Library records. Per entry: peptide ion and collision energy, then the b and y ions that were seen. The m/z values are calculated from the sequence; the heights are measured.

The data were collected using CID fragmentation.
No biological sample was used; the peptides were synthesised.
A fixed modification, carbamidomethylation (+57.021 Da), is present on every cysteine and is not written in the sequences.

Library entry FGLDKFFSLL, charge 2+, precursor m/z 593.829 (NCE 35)
205.097, 12 (b2)
245.186, 26 (y2)
318.181, 13 (b3)
332.218, 14 (y3)
428.224, 1 (b7²⁺)
433.208, 39 (b4)
435.242, 3 (y7²⁺)
471.740, 12 (b8²⁺)
479.286, 19 (y4)
491.784, 23 (y8²⁺)
520.295, 42 (y9²⁺)
528.282, 83 (b9²⁺)
561.303, 38 (b5)
626.355, 12 (y5)
708.372, 29 (b6)
754.450, 28 (y6)
855.440, 81 (b7)
869.477, 61 (y7)
942.472, 100 (b8)
982.561, 32 (y8)
1039.582, 16 (y9)
1055.556, 96 (b9)

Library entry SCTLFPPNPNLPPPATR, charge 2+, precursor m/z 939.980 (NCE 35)
444.257, 5 (y4)
541.309, 4 (y5)
609.270, 8 (b5)
635.849, 86 (y12²⁺)
638.362, 58 (y6)
706.323, 4 (b6)
709.383, 8 (y13²⁺)
751.446, 4 (y7)
765.925, 2 (y14²⁺)
816.449, 3 (y15²⁺)
896.464, 3 (y16²⁺)
917.419, 18 (b8)
962.542, 19 (y9)
1076.585, 3 (y10)
1128.514, 3 (b10)
1173.637, 4 (y11)
1241.598, 52 (b11)
1270.690, 100 (y12)
1338.651, 4 (b12)
1417.759, 8 (y13)
1435.704, 2 (b13)
1530.843, 2 (y14)
1603.794, 2 (b15)
1704.841, 3 (b16)

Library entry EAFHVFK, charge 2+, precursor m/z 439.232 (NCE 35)
147.113, 28 (y1)
201.087, 28 (b2)
243.111, 3 (b4²⁺)
265.658, 23 (y4²⁺)
292.645, 4 (b5²⁺)
294.181, 88 (y2)
339.192, 59 (y5²⁺)
348.155, 6 (b3)
366.179, 15 (b6²⁺)
374.711, 54 (y6²⁺)
393.250, 86 (y3)
485.214, 14 (b4)
530.309, 65 (y4)
584.283, 28 (b5)
677.377, 100 (y5)
731.351, 45 (b6)
748.414, 4 (y6)

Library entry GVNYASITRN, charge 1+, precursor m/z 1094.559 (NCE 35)
390.210, 2 (y3)
434.203, 2 (b4)
503.294, 4 (y4)
505.241, 3 (b5)
590.326, 3 (y5)
592.273, 4 (b6)
661.363, 3 (y6)
705.357, 5 (b7)
806.404, 5 (b8)
824.426, 9 (y7)
938.469, 3 (y8)
962.505, 100 (b9)
1037.537, 1 (y9)

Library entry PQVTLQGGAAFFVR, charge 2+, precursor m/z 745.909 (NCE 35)
226.119, 16 (b2)
274.187, 5 (y2)
325.187, 27 (b3)
421.256, 16 (y3)
426.235, 12 (b4)
533.296, 2 (y10²⁺)
539.319, 18 (b5)
568.324, 20 (y4)
633.354, 6 (y12²⁺)
639.361, 21 (y5)
667.377, 28 (b6)
697.383, 4 (y13²⁺)
710.398, 18 (y6)
724.399, 13 (b7)
767.420, 23 (y7)
781.420, 5 (b8)
824.441, 100 (y8)
852.457, 6 (b9)
923.495, 11 (b10)
952.500, 91 (y9)
1065.584, 32 (y10)
1070.563, 11 (b11)
1166.632, 61 (y11)
1217.631, 8 (b12)
1265.700, 47 (y12)
1316.700, 10 (b13)

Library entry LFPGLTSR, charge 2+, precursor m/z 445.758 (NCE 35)
261.160, 27 (b2)
262.151, 4 (y2)
315.682, 100 (y6²⁺)
389.216, 1 (y7²⁺)
533.304, 1 (y5)
630.357, 63 (y6)

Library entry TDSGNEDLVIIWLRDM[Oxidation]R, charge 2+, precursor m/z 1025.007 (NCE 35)
322.154, 8 (y2)
665.887, 17 (y10²⁺)
719.248, 2 (b7)
723.400, 3 (y11²⁺)
832.332, 2 (b8)
873.454, 1 (y14²⁺)
892.446, 2 (y6)
916.970, 100 (y15²⁺)
931.400, 2 (b9)
1005.530, 2 (y7)
1157.568, 1 (b11)
1330.766, 2 (y10)
1612.833, 2 (b14)
1727.860, 30 (b15)

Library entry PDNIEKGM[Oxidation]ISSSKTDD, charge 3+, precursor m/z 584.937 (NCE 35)
213.087, 12 (b2)
239.611, 2 (y4²⁺)
249.072, 7 (y2)
283.127, 2 (y5²⁺)
326.643, 4 (y6²⁺)
327.130, 14 (b3)
349.179, 2 (b6²⁺)
350.119, 4 (y3)
370.159, 5 (y7²⁺)
377.690, 6 (b7²⁺)
426.701, 8 (y8²⁺)
440.214, 15 (b4)
451.208, 15 (b8²⁺)
478.214, 8 (y4)
500.219, 12 (y9²⁺)
507.750, 23 (b9²⁺)
528.729, 13 (y10²⁺)
551.266, 29 (b10²⁺)
565.246, 37 (y5)
569.257, 36 (b5)
592.777, 11 (y11²⁺)
594.782, 4 (b11²⁺)
638.298, 3 (b12²⁺)
652.278, 31 (y6)
657.298, 45 (y12²⁺)
697.352, 14 (b6)
702.345, 37 (b13²⁺)
713.840, 17 (y13²⁺)
739.310, 67 (y7)
752.869, 18 (b14²⁺)
754.373, 55 (b7)
770.862, 100 (y14²⁺)
810.383, 37 (b15²⁺)
828.375, 58 (y15²⁺)
852.395, 12 (y8)
901.408, 6 (b8)
999.430, 2 (y9)
1014.492, 4 (b9)
1056.451, 4 (y10)

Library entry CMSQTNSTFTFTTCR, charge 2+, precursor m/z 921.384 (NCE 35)
335.150, 7 (y2)
379.110, 14 (b3)
436.197, 29 (y3)
507.169, 14 (b4)
537.245, 100 (y4)
608.217, 7 (b5)
684.313, 57 (y5)
722.260, 14 (b6)
732.333, 14 (y12²⁺)
775.849, 21 (y13²⁺)
785.361, 86 (y6)
841.369, 14 (y14²⁺)
910.339, 14 (b8)
932.429, 43 (y7)
1033.477, 36 (y8)
1057.408, 14 (b9)
1120.509, 43 (y9)
1158.455, 14 (b10)
1234.552, 43 (y10)
1305.524, 14 (b11)
1335.600, 43 (y11)
1406.572, 7 (b12)
1463.658, 7 (y12)
1550.690, 14 (y13)

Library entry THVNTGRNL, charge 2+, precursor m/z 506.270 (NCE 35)
239.114, 59 (b2)
338.182, 41 (b3)
383.701, 4 (b7²⁺)
402.246, 1 (y3)
440.723, 19 (b8²⁺)
452.225, 7 (b4)
455.746, 28 (y8²⁺)
459.267, 10 (y4)
553.273, 4 (b5)
560.315, 11 (y5)
674.358, 66 (y6)
766.395, 3 (b7)
773.426, 100 (y7)

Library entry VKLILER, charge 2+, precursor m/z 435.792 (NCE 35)
175.119, 6 (y1)
228.171, 21 (b2)
304.162, 6 (y2)
341.255, 9 (b3)
386.258, 24 (y6²⁺)
417.246, 16 (y3)
454.339, 3 (b4)
530.330, 30 (y4)
567.423, 2 (b5)
643.414, 100 (y5)
696.465, 2 (b6)

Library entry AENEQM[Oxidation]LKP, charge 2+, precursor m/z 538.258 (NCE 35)
201.087, 8 (b2)
244.166, 21 (y2)
357.250, 8 (y3)
438.218, 21 (y7²⁺)
444.173, 12 (b4)
480.726, 88 (b8²⁺)
502.740, 17 (y8²⁺)
504.285, 17 (y4)
572.231, 12 (b5)
632.344, 8 (y5)
719.266, 8 (b6)
761.386, 4 (y6)
832.351, 50 (b7)
875.429, 17 (y7)
960.445, 100 (b8)